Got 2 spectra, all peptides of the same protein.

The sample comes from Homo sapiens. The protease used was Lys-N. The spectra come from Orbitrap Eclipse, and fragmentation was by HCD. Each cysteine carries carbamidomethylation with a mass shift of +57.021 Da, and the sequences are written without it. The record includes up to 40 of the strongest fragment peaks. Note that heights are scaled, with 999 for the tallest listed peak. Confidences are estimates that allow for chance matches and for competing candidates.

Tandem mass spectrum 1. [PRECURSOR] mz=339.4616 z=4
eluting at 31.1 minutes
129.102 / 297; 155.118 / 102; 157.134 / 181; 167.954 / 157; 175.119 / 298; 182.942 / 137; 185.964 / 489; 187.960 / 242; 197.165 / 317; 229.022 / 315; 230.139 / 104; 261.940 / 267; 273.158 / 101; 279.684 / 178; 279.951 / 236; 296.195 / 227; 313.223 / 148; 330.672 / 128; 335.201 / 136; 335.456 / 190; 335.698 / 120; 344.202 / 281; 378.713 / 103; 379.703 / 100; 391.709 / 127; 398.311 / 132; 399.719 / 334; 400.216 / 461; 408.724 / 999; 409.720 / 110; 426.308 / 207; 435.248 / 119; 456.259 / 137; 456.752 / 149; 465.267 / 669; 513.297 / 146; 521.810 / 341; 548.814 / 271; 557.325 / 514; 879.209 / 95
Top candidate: KIALLEEARRR (almost certain)
Fragment matches: 175.119 is y_1, 279.684 is y_4++, 296.195 is b_3-NH3, 313.223 is b_3, 335.201 is parent-NH3++++, 344.202 is y_5++, 398.311 is a_4, 399.719 is y_6-H2O++, 400.216 is y_6-NH3++, 408.724 is y_6++, 426.308 is b_4, 456.259 is y_7-H2O++, 456.752 is y_7-NH3++, 465.267 is y_7++, 513.297 is y_8-NH3++, 521.810 is y_8++, 548.814 is y_9-NH3++, 557.325 is y_9++

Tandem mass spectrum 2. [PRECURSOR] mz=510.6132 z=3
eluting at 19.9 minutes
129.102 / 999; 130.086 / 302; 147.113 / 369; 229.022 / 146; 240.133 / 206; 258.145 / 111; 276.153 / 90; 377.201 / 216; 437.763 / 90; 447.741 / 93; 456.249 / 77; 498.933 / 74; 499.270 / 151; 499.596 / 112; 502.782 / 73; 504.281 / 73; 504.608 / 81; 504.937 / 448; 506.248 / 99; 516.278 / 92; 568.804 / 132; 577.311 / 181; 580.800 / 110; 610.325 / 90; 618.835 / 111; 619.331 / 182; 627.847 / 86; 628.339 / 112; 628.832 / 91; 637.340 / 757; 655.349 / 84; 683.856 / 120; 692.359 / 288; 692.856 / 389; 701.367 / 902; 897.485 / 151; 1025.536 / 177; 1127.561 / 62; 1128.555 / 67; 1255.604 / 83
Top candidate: KQLERQQLETEK (almost certain)
Fragment matches: 129.102 is y_1-H2O, 130.086 is y_1-NH3, 147.113 is y_1, 240.133 is b_2-NH3, 258.145 is y_2-H2O, 276.153 is y_2, 377.201 is y_3, 447.741 is b_7-NH3++, 456.249 is b_7++, 504.281 is b_8-NH3++, 504.608 is parent-H2O+++, 504.937 is parent-NH3+++, 506.248 is y_4, 516.278 is y_8++, 568.804 is b_9-NH3++, 577.311 is b_9++, 580.800 is y_9++, 618.835 is b_10-H2O++, 619.331 is y_5, 627.847 is b_10++, 628.339 is y_10-H2O++, 628.832 is y_10-NH3++, 637.340 is y_10++, 683.856 is b_11-NH3++, 692.359 is b_11++, 692.856 is y_11-NH3++, 701.367 is y_11++

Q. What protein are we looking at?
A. Ezrin (EZR, P15311).

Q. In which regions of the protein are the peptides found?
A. KQLERQQLETEK (316-327), KIALLEEARRR (427-437).

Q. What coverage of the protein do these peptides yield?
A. Sequence coverage: 23/586 residues, 4%.